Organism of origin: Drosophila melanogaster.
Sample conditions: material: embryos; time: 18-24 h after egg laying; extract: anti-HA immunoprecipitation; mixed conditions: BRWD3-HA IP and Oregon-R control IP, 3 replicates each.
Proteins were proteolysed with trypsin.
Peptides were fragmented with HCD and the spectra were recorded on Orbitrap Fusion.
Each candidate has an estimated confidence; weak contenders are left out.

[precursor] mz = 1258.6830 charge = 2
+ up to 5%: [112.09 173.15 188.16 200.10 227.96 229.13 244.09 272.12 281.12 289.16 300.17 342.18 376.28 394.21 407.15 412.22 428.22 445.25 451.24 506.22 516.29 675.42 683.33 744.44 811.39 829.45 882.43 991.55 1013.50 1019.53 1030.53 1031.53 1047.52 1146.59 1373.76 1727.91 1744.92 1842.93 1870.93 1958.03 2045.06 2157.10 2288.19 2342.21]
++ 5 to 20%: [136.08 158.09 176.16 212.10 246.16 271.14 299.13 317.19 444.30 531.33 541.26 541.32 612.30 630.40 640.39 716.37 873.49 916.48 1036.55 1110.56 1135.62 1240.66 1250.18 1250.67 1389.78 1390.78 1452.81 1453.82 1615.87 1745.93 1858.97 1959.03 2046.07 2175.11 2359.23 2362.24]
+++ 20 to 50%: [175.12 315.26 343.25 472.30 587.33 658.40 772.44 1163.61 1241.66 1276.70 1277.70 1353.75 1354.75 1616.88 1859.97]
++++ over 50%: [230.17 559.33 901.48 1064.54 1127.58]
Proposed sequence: (tmt)-IESVNEYVLIPNSIEAAQAAR [very strong]
Precursor error: +1.2 ppm; Backbone bonds with an ion: 20 of 20; Measured neutral mass: 2515.351 Da
Identified fragments:
- 112.09: immonium R-NH3
- 136.08: immonium Y
- 158.09: y1-NH3
- 175.12: y1
- 200.10: internal AQ
- 212.10: internal PN
- 229.13: y2-NH3
- 230.17: intact tag
- 244.09: internal NE
- 246.16: y2
- 271.14: internal AAQ
- 272.12: internal EAA
- 281.12: internal PNS-H2O
- 299.13: internal PNS
- 300.17: y3-NH3
- 315.26: a1
- 317.19: y3
- 342.18: internal AAQA
- 343.25: b1
- 407.15: internal NEY
- 412.22: internal IPNS
- 428.22: y4-NH3
- 444.30: a2
- 445.25: y4
- 472.30: b2
- 506.22: internal VNEY
- 516.29: y5
- 531.33: a3
- 541.26: internal PNSIE
- 541.32: b3-H2O
- 559.33: b3
- 587.33: y6
- 612.30: internal PNSIEA
- 630.40: a4
- 640.39: b4-H2O
- 658.40: b4
- 716.37: y7
- 744.44: a5
- 772.44: b5
- 829.45: y8
- 873.49: a6
- 901.48: b6
- 916.48: y9
- 1013.50: y10-NH3
- 1030.53: y10
- 1031.53: y10 isotope
- 1036.55: a7
- 1047.52: b7-NH3
- 1064.54: b7
- 1110.56: y11-NH3
- 1127.58: y11
- 1135.62: a8
- 1146.59: b8-NH3
- 1163.61: b8
- 1240.66: y12
- 1241.66: y12 isotope
- 1250.18: precursor-NH3++
- 1250.67: precursor-NH3++ isotope
- 1276.70: b9
- 1277.70: b9 isotope
- 1353.75: y13
- 1354.75: y13 isotope
- 1389.78: b10
- 1390.78: b10 isotope
- 1452.81: y14
- 1453.82: y14 isotope
- 1615.87: y15
- 1616.88: y15 isotope
- 1744.92: y16
- 1858.97: y17
- 1958.03: y18
- 2045.06: y19